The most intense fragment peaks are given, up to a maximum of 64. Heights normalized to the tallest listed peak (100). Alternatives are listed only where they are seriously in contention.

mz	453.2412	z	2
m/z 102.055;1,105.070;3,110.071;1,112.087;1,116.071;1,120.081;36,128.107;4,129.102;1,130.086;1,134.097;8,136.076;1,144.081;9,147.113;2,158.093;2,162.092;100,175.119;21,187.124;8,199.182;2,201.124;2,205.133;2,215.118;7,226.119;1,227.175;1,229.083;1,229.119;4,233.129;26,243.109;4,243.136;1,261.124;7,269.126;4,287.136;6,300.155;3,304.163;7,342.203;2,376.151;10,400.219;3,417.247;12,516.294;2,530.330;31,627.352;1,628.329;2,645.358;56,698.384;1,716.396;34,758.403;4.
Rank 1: (+42.01)-FADLIER (strong, 85%)
Chemical formula: C41H64N10O13 | Matched intensity: 85% | Bonds covered: 6 of 6 | Protein's organism: Bombyx mori | Measured neutral mass: 904.468 Da
Matched peaks: 102.055 = imm(E); 112.087 = imm(R-NH3); 120.081 = imm(F); 158.093 = y1-NH3+; 162.092 = a1+; 175.119 = y1+; 199.182 = internal-LI-CO; 201.124 = internal-DL-CO; 227.175 = internal-LI; 229.119 = internal-DL; 233.129 = a2+; 243.136 = internal-IE; 261.124 = b2+; 287.136 = y2-NH3+; 300.155 = internal-ADL; 304.163 = y2+; 342.203 = internal-DLI; 376.151 = b3+; 400.219 = y3-NH3+; 417.247 = y3+; 530.330 = y4+; 627.352 = y5-H2O+; 628.329 = y5-NH3+; 645.358 = y5+; 698.384 = y6-H2O+; 716.396 = y6+

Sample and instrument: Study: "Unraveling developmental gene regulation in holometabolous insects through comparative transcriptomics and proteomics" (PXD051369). Derived from Bombyx mori. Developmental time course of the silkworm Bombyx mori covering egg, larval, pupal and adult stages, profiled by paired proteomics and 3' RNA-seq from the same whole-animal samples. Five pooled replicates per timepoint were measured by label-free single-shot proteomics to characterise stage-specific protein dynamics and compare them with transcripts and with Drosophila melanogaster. Experimental condition: material: whole animal; time: pupa, day 3 post-pupation; stage: pupa. Proteolysis was carried out with trypsin. The spectra come from Orbitrap Exploris 480, and fragmentation was by HCD.